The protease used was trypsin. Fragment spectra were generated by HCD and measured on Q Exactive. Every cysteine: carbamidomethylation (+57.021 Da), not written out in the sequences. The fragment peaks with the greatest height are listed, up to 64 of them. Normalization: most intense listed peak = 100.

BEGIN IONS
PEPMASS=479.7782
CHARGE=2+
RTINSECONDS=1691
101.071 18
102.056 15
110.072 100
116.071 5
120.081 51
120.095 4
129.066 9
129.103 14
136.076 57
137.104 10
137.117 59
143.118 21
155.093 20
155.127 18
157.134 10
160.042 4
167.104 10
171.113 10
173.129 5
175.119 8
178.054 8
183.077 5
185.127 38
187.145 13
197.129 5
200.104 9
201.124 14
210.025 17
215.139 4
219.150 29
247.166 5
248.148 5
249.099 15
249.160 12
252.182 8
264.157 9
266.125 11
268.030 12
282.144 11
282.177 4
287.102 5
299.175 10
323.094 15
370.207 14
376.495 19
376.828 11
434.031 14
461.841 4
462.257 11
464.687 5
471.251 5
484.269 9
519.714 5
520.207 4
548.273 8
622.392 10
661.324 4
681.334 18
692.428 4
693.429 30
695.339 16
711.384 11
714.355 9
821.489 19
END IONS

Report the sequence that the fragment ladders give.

The precursor ion at m/z 479.7782 carries charge 2+, so its neutral mass is 957.542 Da.

y ladder from the C-terminus, baseline water + proton = 19.018:
y1 185.127: +166.109 = R(+10.01)
y2 282.177: +97.050 = P
y? 622.392: +340.215 = a gap that this step does not resolve
y? 693.429: +71.037 = A
y? 821.489: +128.060 = Q
How far from the last y ion to MH+? 137.06 = H

So far the sequence reads HQA[340.215]PR(+10.01), with masses in place of the unread parts.

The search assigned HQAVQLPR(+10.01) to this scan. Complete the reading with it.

VQL weighs 340.211, for the gap of 340.215.
Peptide mass: 957.538 Da (calculated).

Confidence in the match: near certain, 99%
Peak annotations:
ion	m/z
immonium Q	101.071
immonium H	110.072
y1	185.127
b2-NH3	249.099
b2	266.125
y2	282.177
y5	622.392
y6	693.429
y7	821.489